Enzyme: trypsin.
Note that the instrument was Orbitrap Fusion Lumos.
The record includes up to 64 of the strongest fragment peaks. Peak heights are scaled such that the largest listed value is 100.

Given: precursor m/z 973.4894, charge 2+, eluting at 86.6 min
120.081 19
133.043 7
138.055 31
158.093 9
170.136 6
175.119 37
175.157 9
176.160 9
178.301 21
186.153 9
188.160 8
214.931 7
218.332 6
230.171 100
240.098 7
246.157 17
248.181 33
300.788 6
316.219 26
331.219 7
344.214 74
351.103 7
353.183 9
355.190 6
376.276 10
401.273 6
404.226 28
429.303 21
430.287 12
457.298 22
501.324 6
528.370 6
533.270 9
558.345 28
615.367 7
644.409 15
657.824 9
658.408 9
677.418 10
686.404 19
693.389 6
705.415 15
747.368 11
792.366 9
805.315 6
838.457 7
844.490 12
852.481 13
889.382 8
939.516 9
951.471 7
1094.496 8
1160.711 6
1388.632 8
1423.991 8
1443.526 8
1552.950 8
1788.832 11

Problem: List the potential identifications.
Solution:
* [+229.1629]-NITFFSTNC[+57.0215]VEGTAR: almost certain, 99%

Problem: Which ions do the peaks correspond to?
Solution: [(230.17, "intact tag"), (344.21, "b1"), (175.12, "y1"), (558.35, "b3"), (404.23, "y4"), (316.22, "a1"), (457.30, "b2"), (429.30, "a2"), (120.08, "imm. F"), (246.16, "y2"), (705.42, "b4"), (852.48, "b5"), (677.42, "a4"), (792.37, "y7"), (158.09, "y1-NH3"), (939.52, "b6"), (533.27, "y5"), (889.38, "y8-NH3"), (1094.50, "y10"), (1388.63, "y12"), (133.04, "imm. C(cam)")]

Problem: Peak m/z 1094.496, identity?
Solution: m/z 1094.496 is identified as y10, representing the last 10 residues (STNCVEGTAR), charge 1+.

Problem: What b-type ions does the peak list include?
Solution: b1, b2, b3, b4, b5 and b6.

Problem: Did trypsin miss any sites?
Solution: No, none.